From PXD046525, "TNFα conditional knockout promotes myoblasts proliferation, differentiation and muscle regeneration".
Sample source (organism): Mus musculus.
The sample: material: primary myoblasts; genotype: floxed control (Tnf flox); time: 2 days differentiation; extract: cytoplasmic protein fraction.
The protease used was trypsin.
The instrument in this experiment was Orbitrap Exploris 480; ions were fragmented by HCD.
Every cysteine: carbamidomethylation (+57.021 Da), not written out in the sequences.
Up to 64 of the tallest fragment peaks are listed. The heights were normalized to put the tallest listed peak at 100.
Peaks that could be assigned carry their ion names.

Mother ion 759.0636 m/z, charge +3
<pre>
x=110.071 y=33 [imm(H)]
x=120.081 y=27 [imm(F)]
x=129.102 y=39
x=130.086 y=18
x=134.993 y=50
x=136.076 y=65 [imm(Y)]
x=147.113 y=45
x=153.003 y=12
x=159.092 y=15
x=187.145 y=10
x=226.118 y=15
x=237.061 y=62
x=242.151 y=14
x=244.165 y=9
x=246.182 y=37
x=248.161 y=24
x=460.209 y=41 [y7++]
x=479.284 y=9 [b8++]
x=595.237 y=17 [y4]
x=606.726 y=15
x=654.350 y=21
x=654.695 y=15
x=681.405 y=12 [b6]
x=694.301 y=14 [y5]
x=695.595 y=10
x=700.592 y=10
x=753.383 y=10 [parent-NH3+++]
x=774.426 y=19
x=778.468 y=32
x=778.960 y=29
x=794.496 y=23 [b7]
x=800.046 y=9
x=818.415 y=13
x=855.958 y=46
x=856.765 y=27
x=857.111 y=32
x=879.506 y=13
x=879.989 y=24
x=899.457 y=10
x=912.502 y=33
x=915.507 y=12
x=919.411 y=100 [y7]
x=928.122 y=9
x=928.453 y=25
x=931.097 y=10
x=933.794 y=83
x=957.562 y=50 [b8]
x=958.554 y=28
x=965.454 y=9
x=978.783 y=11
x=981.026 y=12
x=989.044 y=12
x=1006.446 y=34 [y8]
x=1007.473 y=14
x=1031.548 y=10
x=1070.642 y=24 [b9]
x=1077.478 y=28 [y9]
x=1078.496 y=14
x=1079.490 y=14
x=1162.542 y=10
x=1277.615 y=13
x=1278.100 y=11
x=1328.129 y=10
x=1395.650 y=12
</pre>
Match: LLLHGFIYLQASPQVCMER
Match confidence: 99%
Modifications: only the fixed ones
Precursor mass error: +1.6 ppm
Share of listed intensity explained: 32%
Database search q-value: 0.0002
From protein: Deoxyguanosine kinase, mitochondrial (Dguok, Q9QX60)
Position in protein: 184-202
Taxon: Mus musculus